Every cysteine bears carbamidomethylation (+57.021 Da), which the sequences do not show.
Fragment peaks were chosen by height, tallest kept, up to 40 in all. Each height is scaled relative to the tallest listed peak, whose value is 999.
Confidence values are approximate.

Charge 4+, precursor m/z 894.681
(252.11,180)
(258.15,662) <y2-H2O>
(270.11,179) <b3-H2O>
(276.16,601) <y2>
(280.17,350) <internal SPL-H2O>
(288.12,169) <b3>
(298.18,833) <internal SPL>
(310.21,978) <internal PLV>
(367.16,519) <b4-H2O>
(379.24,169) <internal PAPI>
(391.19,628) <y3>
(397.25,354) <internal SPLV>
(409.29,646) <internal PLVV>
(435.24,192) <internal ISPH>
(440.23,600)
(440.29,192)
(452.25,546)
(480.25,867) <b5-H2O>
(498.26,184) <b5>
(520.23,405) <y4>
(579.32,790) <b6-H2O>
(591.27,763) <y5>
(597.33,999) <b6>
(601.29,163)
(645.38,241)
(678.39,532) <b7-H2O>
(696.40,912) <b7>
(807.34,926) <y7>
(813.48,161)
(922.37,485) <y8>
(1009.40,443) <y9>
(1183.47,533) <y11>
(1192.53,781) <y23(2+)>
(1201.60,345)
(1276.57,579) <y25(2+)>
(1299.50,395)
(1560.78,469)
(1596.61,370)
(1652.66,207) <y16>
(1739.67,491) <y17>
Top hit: EASPLVVISQPAPISPHLSGPAEDSSSDSEAEDEK (0.90)
Calculated monoisotopic mass: 3574.6799 Da
Share of listed intensity explained: 82%
Bonds covered: 16 of 34
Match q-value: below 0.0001
From protein: Calcium-binding and coiled-coil domain-containing protein 1 (CALCOCO1, Q9P1Z2)
Protein positions: 569-603
Measured neutral mass: 3574.695 Da
Order taken from the database: E1-S3, P4-L5, I8-Q10, P11-A12, P13-L18, G20-D24, S29-E30, E34-K35

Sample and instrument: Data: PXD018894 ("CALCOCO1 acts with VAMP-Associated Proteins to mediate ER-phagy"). Sample: Homo sapiens. Experimental condition: strain: Flp-In T-REx HEK293; material: cell lysate; genotype: stable expression of EGFP-CALCOCO1; treatment: bait: EGFP-CALCOCO1; extract: GFP immunoprecipitate. For digestion, trypsin was used. Acquisition details: instrument Q Exactive, fragmentation HCD.